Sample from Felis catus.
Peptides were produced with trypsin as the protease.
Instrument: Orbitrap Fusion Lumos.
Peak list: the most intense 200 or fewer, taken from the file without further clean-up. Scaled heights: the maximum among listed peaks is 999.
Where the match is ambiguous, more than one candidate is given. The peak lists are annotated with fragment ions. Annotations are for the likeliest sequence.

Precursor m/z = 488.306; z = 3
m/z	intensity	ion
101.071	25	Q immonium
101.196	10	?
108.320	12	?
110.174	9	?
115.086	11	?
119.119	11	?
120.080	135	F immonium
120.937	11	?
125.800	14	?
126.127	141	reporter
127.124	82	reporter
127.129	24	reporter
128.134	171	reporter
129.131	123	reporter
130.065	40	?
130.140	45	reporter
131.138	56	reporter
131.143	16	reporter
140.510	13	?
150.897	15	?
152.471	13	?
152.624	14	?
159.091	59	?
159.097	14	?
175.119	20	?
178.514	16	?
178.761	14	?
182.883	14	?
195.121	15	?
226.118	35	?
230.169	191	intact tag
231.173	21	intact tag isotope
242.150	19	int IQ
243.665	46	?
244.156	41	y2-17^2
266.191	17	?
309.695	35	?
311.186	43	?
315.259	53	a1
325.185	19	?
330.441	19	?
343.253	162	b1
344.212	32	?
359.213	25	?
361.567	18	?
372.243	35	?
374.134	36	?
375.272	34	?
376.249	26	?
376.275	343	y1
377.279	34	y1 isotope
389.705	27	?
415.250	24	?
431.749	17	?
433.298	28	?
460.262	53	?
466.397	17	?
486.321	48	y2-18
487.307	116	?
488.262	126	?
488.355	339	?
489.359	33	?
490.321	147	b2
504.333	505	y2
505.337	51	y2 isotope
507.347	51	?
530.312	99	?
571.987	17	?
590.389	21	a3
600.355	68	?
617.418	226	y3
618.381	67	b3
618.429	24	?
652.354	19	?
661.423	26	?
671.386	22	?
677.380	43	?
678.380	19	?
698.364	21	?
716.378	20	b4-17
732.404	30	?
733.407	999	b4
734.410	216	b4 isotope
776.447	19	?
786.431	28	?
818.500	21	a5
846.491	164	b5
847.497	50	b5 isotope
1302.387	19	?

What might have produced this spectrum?
(+229.16)-IFQDIIQK(+229.16) (confidence 99%)

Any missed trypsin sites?
It has none.

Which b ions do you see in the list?
b1, b2, b3, b4 and b5.